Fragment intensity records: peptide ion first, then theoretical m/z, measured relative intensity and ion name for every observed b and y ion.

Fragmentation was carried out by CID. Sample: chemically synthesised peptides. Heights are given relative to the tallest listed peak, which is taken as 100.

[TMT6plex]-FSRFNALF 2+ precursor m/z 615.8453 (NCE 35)
279.170, 5 = y2
350.207, 2 = y3
377.239, 7 = b1
384.224, 3 = b4^2
427.730, 7 = y7^2
441.245, 31 = b5^2
464.271, 6 = b2
476.764, 73 = b6^2
533.306, 100 = b7^2
620.372, 2 = b3
767.440, 4 = b4
854.452, 12 = y7
881.483, 5 = b5
952.520, 15 = b6
1065.604, 7 = b7

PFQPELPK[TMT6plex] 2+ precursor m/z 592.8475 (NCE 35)
245.128, 11 = b2
373.187, 49 = b3
376.276, 4 = y1
406.758, 4 = y5^2
470.787, 13 = y6^2
473.328, 48 = y2
544.321, 1 = y7^2
586.413, 4 = y3
712.366, 20 = b6
715.455, 3 = y4
812.508, 100 = y5
940.567, 1 = y6

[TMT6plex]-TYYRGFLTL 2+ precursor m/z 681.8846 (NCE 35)
233.150, 12 = y2
331.218, 13 = b1
407.226, 37 = b4^2
435.248, 7 = y7^2
493.302, 2 = y4
494.281, 19 = b2
509.271, 26 = b6^2
550.324, 4 = y5
565.813, 63 = b7^2
616.337, 100 = b8^2
657.345, 25 = b3
706.425, 7 = y6
813.446, 10 = b4
869.488, 20 = y7
870.467, 3 = b5
1017.536, 11 = b6
1032.551, 54 = y8
1130.620, 17 = b7
1231.667, 4 = b8

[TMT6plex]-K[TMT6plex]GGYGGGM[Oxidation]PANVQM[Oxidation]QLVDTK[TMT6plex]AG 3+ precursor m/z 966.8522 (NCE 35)
489.792, 5 = b6^2
504.334, 21 = y3
518.303, 16 = b7^2
530.814, 5 = y8^2
587.428, 16 = b1
591.821, 42 = b8^2
605.382, 79 = y4
644.450, 26 = b2
675.866, 21 = b10^2
701.471, 84 = b3
720.409, 89 = y5
732.887, 74 = b11^2
782.421, 89 = b12^2
819.477, 100 = y6
846.451, 42 = b13^2
858.961, 32 = y14^2
864.534, 21 = b4
919.968, 68 = b14^2
921.556, 32 = b5
932.561, 53 = y7
978.577, 5 = b6
983.998, 37 = b15^2
1018.011, 11 = y18^2
1035.599, 16 = b7
1040.540, 58 = b16^2
1060.620, 32 = y8
1090.074, 63 = b17^2
1147.587, 53 = b18^2
1156.564, 5 = y21^2
1182.634, 58 = b8
1198.111, 16 = b19^2
1207.655, 32 = y9
1335.714, 37 = y10
1350.724, 11 = b10
1434.782, 11 = y11
1464.767, 11 = b11
1548.825, 11 = y12
1563.835, 11 = b12
1716.915, 5 = y14

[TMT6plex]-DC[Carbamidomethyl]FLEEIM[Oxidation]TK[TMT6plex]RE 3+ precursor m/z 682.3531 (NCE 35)
511.797, 2 = y6^2
576.318, 1 = y7^2
652.296, 1 = b3
661.419, 100 = y3
894.423, 1 = b5
1023.465, 2 = b6

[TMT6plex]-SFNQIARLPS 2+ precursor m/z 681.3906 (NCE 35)
203.103, 3 = y2
316.187, 2 = y3
317.202, 9 = b1
464.271, 6 = b2
472.288, 4 = y4
523.801, 100 = b7^2
543.325, 9 = y5
578.314, 7 = b3
580.343, 45 = b8^2
628.869, 19 = b9^2
656.409, 6 = y6
706.372, 22 = b4
784.468, 2 = y7
819.456, 13 = b5
890.493, 10 = b6
898.510, 8 = y8
1045.579, 9 = y9
1046.594, 9 = b7
1159.678, 3 = b8

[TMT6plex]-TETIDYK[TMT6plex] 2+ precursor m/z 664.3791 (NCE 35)
331.218, 5 = b1
376.276, 6 = y1
460.260, 20 = b2
539.339, 100 = y2
561.308, 10 = b3
654.366, 9 = y3
674.392, 5 = b4
767.450, 7 = y4
789.419, 89 = b5
868.498, 17 = y5
952.482, 4 = b6
997.540, 7 = y6

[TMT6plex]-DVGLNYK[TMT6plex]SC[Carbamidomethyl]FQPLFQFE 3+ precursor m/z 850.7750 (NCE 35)
295.129, 3 = y2
345.197, 2 = b1
423.187, 3 = y3
444.266, 1 = b2
570.256, 4 = y4
614.371, 2 = b4
624.871, 14 = b7^2
668.387, 5 = b8^2
728.414, 2 = b5
748.403, 6 = b9^2
780.393, 30 = y6
821.937, 25 = b10^2
830.424, 2 = y11^2
885.966, 100 = b11^2
908.451, 4 = y7
911.955, 1 = y12^2
934.492, 1 = b12^2
968.977, 1 = y13^2
991.034, 27 = b13^2
1054.030, 2 = y15^2
1055.520, 4 = y8
1064.569, 40 = b14^2
1128.598, 36 = b15^2
1302.582, 2 = y10

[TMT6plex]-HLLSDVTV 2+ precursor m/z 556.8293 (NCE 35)
219.134, 14 = y2
318.202, 1 = y3
367.229, 1 = b1
398.232, 33 = b5^2
447.766, 54 = b6^2
480.313, 4 = b2
498.290, 100 = b7^2
520.261, 4 = y5
593.397, 7 = b3
680.429, 3 = b4
795.456, 7 = b5
894.525, 41 = b6

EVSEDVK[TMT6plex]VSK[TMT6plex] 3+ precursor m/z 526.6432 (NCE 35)
188.642, 7 = y1^2
229.118, 5 = b2
281.692, 2 = y3^2
316.150, 2 = b3
376.276, 54 = y1
445.193, 7 = b4
460.321, 43 = y4^2
463.308, 100 = y2
508.777, 77 = b7^2
509.855, 30 = y5^2
558.311, 50 = b8^2
560.220, 3 = b5
562.376, 38 = y3
567.368, 18 = y6^2
601.827, 21 = b9^2
631.890, 8 = y7^2
659.288, 33 = b6
675.406, 51 = y8^2
724.940, 2 = y9^2

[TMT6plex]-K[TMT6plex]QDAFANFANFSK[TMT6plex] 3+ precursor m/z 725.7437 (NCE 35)
358.247, 2 = b2^2
376.276, 12 = y1
415.760, 85 = b3^2
451.279, 11 = b4^2
463.308, 42 = y2
524.813, 29 = b5^2
560.332, 21 = b6^2
587.428, 2 = b1
610.376, 33 = y3
617.353, 76 = b7^2
673.359, 5 = y10^2
690.887, 100 = b8^2
715.487, 2 = b2
783.427, 62 = b10^2
794.901, 2 = y12^2
795.456, 44 = y5
830.514, 8 = b3
856.962, 41 = b11^2
900.478, 12 = b12^2
901.551, 8 = b4
942.525, 14 = y6
1048.619, 5 = b5
1056.568, 10 = y7
1119.656, 6 = b6
1127.605, 5 = y8
1233.699, 4 = b7
1274.673, 2 = y9
1345.710, 11 = y10
1380.768, 1 = b8
1451.805, 1 = b9